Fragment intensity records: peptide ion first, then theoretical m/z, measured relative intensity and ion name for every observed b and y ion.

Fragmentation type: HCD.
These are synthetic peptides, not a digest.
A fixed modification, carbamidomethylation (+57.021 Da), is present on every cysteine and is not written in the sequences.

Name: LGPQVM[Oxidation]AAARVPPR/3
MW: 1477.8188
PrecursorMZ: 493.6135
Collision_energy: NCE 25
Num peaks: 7
171.113 15 b2
419.256 5 y8^2
492.774 50 y9^2
542.308 80 y10^2
606.338 60 y11^2
654.864 75 y12^2
683.375 100 y13^2

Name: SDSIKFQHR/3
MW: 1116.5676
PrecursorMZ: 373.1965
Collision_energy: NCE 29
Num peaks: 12
175.119 43 y1
203.066 30 b2
294.156 4 y4^2
312.178 15 y2
358.204 59 y5^2
414.746 10 y6^2
440.236 33 y3
458.262 31 y7^2
515.775 17 y8^2
587.305 100 y4
715.400 63 y5
828.484 4 y6

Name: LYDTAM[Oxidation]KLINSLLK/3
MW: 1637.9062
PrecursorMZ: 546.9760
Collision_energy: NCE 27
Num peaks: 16
147.113 3 y1
260.197 3 y2
277.155 12 b2
392.182 3 b3
460.313 1 y4
538.331 3 y9^2
573.849 6 y10^2
574.356 10 y5
624.373 16 y11^2
681.887 100 y12^2
687.440 6 y6
763.418 57 y13^2
800.524 4 y7
839.397 2 b7
928.619 2 y8
952.481 2 b8

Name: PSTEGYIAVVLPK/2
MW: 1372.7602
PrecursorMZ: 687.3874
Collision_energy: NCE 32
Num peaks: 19
147.113 22 y1
185.092 34 b2
244.166 100 y2
286.140 7 b3
357.250 19 y3
415.182 13 b4
456.318 12 y4
555.386 4 y5
626.424 16 y6
635.267 11 b6
739.508 14 y7
819.388 12 b8
902.571 7 y8
918.457 18 b9
959.592 35 y9
1017.525 11 b10
1088.635 14 y10
1189.683 20 y11
1276.715 23 y12

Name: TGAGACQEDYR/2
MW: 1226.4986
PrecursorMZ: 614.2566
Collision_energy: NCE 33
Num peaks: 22
159.076 84 b2
175.119 15 y1
230.114 29 b3
287.135 16 b4
338.182 90 y2
358.172 14 b5
435.674 30 y6^2
453.209 20 y3
471.193 8 y7^2
499.703 9 y8^2
518.203 2 b6
535.222 17 y9^2
563.733 7 y10^2
582.252 37 y4
646.261 1 b7
710.310 52 y5
870.341 100 y6
890.331 5 b9
941.378 38 y7
998.400 96 y8
1069.437 21 y9
1126.458 8 y10

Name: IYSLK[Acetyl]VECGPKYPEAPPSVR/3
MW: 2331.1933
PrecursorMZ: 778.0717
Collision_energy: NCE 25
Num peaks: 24
277.155 17 b2
278.166 3 y5^2
364.187 8 b3
426.732 9 y8^2
508.264 2 y9^2
555.325 8 y5
620.838 2 y11^2
626.362 5 y6
647.376 2 b5
649.349 5 y12^2
729.364 7 y13^2
740.879 3 b12^2
746.445 2 b6
755.405 2 y7
793.885 18 y14^2
843.419 33 y15^2
852.457 19 y8
928.472 31 y16^2
985.014 16 y17^2
1015.521 3 y9
1028.530 100 y18^2
1110.062 11 y19^2
1240.668 1 y11
1480.750 2 b12

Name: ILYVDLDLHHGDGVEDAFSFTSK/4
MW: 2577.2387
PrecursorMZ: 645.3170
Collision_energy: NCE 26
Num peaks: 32
147.113 10 y1
227.175 43 b2
234.145 9 y2
285.150 3 y5^2
335.193 15 y3
358.684 22 y6^2
390.239 12 b3
482.261 26 y4
489.307 4 b4
516.238 4 y9^2
569.293 100 y5
597.956 9 b16^3
604.334 4 b5
696.351 4 b12^2
716.361 74 y6
724.862 13 b13^2
730.343 9 y20^3
748.836 11 y14^2
774.396 15 b14^2
782.374 6 b21^3
784.697 22 y21^3
787.398 14 y7
822.392 3 y22^3
832.445 3 b7
838.918 12 b15^2
873.908 3 y16^2
896.431 77 b16^2
902.425 29 y8
931.421 3 y17^2
931.950 66 b17^2
1031.468 14 y9
1045.477 17 y19^2

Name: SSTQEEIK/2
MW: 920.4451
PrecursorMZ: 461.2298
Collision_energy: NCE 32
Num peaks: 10
147.113 58 y1
175.071 45 b2
260.197 54 y2
323.674 7 y5^2
374.198 10 y6^2
389.239 19 y3
518.282 66 y4
646.341 66 y5
747.388 100 y6
834.420 22 y7

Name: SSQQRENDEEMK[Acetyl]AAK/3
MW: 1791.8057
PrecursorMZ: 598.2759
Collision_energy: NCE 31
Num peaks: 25
147.113 23 y1
175.071 36 b2
218.150 25 y2
289.187 34 y3
295.670 5 y5^2
431.188 7 b4
459.293 35 y4
473.205 12 b8^2
537.726 3 b9^2
587.290 7 b5
590.333 58 y5
602.247 2 b10^2
681.820 36 y11^2
716.332 7 b6
719.376 64 y6
745.849 94 y12^2
809.878 100 y13^2
848.418 32 y7
853.394 25 y14^2
945.402 17 b8
963.445 17 y8
1074.445 7 b9
1077.488 5 y9
1203.487 6 b10
1334.528 3 b11